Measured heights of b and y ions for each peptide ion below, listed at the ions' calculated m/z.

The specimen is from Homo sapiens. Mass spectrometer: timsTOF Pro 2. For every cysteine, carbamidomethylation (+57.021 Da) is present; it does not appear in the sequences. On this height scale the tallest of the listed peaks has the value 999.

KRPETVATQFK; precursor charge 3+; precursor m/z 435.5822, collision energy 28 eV
1. 262.147;960 [y(4)++]
2. 285.203;999 [b(2)]
3. 294.181;859 [y(2)]
4. 422.240;937 [y(3)]
5. 511.299;718 [b(4)]
6. 523.287;757 [y(4)]
7. 594.325;843 [y(5)]
8. 612.346;937 [b(5)]
9. 782.452;968 [b(7)]
10. 1011.558;687 [b(9)]

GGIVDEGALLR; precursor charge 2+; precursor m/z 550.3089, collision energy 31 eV
1. 228.134;106 [b(3)]
2. 288.203;141 [y(2)]
3. 401.287;163 [y(3)]
4. 442.230;220 [b(5)]
5. 472.324;202 [y(4)]
6. 529.346;333 [y(5)]
7. 658.388;311 [y(6)]
8. 699.331;149 [b(8)]
9. 773.415;999 [y(7)]
10. 812.415;82 [b(9)]
11. 872.484;545 [y(8)]
12. 985.568;136 [y(9)]

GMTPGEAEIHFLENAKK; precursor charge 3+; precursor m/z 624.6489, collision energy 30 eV
1. 290.117;917 [b(3)]
2. 460.288;382 [y(4)]
3. 493.775;928 [y(8)++]
4. 650.356;530 [y(11)++]
5. 702.414;666 [y(6)]
6. 714.878;590 [y(12)++]
7. 743.388;606 [y(13)++]
8. 791.915;999 [y(14)++]
9. 842.439;830 [y(15)++]
10. 849.483;339 [y(7)]
11. 1099.626;780 [y(9)]
12. 1299.706;759 [y(11)]

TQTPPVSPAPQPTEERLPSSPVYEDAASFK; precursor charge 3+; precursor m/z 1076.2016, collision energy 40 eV
1. 331.161;273 [b(3)]
2. 624.335;500 [b(6)]
3. 711.367;415 [b(7)]
4. 915.473;999 [b(17)++]
5. 964.000;330 [b(18)++]
6. 1062.018;373 [y(19)++]
7. 1104.568;304 [b(11)]
8. 1174.574;277 [y(21)++]
9. 1258.619;357 [y(23)++]
10. 1351.669;465 [y(25)++]

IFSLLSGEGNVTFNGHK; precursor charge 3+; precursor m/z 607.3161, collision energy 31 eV
1. 455.236;644 [y(4)]
2. 461.276;606 [b(4)]
3. 574.360;530 [b(5)]
4. 580.278;524 [y(11)++]
5. 602.305;410 [y(5)]
6. 703.352;459 [y(6)]
7. 736.878;999 [y(14)++]
8. 780.394;890 [y(15)++]
9. 802.421;410 [y(7)]
10. 847.456;415 [b(8)]
11. 853.928;715 [y(16)++]
12. 904.477;737 [b(9)]
13. 916.464;742 [y(8)]
14. 973.485;491 [y(9)]
15. 1159.549;268 [y(11)]
16. 1246.581;759 [y(12)]
17. 1359.665;464 [y(13)]

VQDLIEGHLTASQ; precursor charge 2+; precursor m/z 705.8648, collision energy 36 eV
1. 228.134;504 [b(2)]
2. 234.108;413 [y(2)]
3. 456.245;647 [b(4)]
4. 569.329;682 [b(5)]
5. 698.372;678 [b(6)]
6. 713.358;447 [y(7)]
7. 842.400;439 [y(8)]
8. 955.484;430 [y(9)]
9. 1005.536;382 [b(9)]
10. 1068.568;334 [y(10)]
11. 1106.584;278 [b(10)]
12. 1177.621;308 [b(11)]
13. 1183.595;999 [y(11)]